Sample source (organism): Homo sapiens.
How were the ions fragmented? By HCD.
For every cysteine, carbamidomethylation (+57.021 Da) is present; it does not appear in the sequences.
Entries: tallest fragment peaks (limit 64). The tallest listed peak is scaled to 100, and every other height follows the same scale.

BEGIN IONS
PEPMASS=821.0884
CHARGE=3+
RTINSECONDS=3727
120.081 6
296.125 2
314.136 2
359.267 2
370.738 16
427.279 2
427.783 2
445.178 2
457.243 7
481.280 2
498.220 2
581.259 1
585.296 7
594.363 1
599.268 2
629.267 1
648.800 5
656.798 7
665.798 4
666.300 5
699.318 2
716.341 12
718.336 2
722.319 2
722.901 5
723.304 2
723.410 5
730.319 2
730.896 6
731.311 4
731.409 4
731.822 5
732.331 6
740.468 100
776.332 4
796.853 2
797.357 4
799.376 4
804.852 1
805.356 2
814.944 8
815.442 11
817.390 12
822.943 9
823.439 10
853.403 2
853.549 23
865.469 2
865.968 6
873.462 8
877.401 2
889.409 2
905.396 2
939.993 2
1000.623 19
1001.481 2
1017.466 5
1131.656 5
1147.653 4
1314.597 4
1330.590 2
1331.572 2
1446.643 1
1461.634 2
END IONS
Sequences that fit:
  AVSQAQMTPSPSEM(+15.99)FIPANVVLK (very likely, 90%)
Mods: oxidation on M14; Molecular formula: C108H177N27O34S2; Calculated mass: 2460.2393 Da; Share of listed intensity explained: 67%; Cleavages seen: 10 of 22; From protein: Protein Hikeshi (HIKESHI, Q53FT3); Organism: Homo sapiens; Neutral mass: 2460.243 Da; Residues whose order the peaks leave open: A1-A5, P9-S10, P11-E13, P17-V20, V21-K23
Peak identities:
mz,ion
359.267,y3
740.468,y7
370.738,y7^2+
853.549,y8
427.279,y8^2+
1000.623,y9
1147.653,y10
730.896,y13^2+
822.943,y15^2+
873.462,y16^2+
457.243,b5
585.296,b6
716.341,b7
817.390,b8
1001.481,b10
1314.597,b13
1461.634,b14
699.318,b7-17
799.376,b8-18
296.125,internal PSE-18
314.136,internal PSE
481.280,internal PANVV
498.220,internal PSPSE
594.363,internal PANVVL
120.081,Imm-F
823.439,y15^2+ isotope